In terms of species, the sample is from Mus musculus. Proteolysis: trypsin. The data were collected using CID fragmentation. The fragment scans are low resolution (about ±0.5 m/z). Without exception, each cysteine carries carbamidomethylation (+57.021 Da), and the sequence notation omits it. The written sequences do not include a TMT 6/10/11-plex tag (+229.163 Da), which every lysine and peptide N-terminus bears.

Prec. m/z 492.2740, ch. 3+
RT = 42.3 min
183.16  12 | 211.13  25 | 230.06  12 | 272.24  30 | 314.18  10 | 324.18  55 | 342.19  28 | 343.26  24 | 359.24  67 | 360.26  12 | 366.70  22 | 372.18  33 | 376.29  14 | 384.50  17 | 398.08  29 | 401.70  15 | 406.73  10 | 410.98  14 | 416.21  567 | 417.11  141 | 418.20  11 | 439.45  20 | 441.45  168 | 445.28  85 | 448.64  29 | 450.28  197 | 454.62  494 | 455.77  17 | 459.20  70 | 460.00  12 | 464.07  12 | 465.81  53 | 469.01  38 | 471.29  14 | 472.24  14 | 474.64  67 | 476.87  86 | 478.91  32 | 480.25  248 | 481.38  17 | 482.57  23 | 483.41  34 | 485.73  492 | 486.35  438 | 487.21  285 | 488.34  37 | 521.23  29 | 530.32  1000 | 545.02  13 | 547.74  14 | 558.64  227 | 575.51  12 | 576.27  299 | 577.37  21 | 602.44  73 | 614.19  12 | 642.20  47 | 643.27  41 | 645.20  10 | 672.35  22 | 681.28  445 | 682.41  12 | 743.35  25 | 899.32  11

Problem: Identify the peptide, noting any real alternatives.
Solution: ASLLESSAAGSPR
Chance of being right: 99%
Also possible: none found

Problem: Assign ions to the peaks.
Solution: {"272.24": "y(2)", "359.24": "y(3)", "416.21": "y(4)", "366.70": "y(8)^2", "743.35": "b(5)", "530.32": "b(9)^2", "602.44": "b(11)^2", "342.19": "y(3)-NH3", "483.41": "b(3)-H2O", "450.28": "b(7)-H2O^2", "485.73": "b(8)-H2O^2", "486.35": "parent-H2O^3", "417.11": "y(4) 13C"}

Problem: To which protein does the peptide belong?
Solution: A-kinase anchor protein 5 (Akap5, D3YVF0), residues 241 to 253.